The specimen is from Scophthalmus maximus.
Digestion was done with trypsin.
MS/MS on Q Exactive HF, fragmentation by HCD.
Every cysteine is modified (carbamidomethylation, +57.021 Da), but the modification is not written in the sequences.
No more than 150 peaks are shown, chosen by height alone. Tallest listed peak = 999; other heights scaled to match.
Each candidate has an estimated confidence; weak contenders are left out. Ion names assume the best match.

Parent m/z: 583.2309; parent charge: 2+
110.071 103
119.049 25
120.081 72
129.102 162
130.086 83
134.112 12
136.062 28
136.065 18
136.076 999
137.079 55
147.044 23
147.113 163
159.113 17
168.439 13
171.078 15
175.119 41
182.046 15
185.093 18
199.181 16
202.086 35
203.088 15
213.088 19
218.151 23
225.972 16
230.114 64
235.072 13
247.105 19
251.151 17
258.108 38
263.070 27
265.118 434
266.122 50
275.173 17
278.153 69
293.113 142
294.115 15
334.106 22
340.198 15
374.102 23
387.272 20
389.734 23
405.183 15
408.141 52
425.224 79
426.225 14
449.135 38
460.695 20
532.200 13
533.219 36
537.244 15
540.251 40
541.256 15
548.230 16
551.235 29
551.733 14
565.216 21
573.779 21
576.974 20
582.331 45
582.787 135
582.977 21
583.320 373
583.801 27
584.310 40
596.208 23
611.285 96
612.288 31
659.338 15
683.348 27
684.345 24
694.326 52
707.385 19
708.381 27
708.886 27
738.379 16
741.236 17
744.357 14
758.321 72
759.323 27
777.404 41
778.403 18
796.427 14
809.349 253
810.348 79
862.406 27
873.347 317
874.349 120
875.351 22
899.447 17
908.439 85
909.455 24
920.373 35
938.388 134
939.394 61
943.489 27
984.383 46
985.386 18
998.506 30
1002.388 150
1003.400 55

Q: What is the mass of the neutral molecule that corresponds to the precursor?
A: 1164.447 Da; that is (m/z − 1.00728) times 2.

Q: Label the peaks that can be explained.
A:
mz,ion
147.113,y1 +K
278.153,y2 +M
425.224,y3 +F
540.251,y4 +D
611.285,y5 +A
758.321,y6 +M[+15.9949]
873.347,y7 +D
1002.388,y8 +E
293.113,b2 +YE
408.141,b3 +D
741.236,b6 +M[+15.9949]AD
129.102,y1-H2O
130.086,y1-NH3
694.326,y6-CH4SO
809.349,y7-CH4SO
938.388,y8-CH4SO
984.383,y8-H2O
265.118,a2
551.235,precursor-CH4SO²⁺
235.072,internal DM[+15.9949]-CO
263.070,internal DM[+15.9949]
334.106,internal DM[+15.9949]A
449.135,internal DM[+15.9949]AD
120.081,F immonium
136.076,Y immonium
137.079,Y immonium+i
266.122,a2+i
294.115,b2+i
426.225,y3+i
541.256,y4+i
551.733,precursor-CH4SO²⁺+i
612.288,y5+i
759.323,y6+i
810.348,y7-CH4SO+i
874.349,y7+i
875.351,y7+2i
939.394,y8-CH4SO+i
985.386,y8-H2O+i

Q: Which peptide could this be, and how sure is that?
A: YEDM[+15.9949]ADFMK
Posterior probability: 0.99

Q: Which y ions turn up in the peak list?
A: y1, y2, y3, y4, y5, y6, y7 and y8.

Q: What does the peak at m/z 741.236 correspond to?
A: m/z 741.236 is assigned as b6, that is, the first 6 residues (YEDMAD), charge 1+.

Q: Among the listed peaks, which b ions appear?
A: b2, b3 and b6.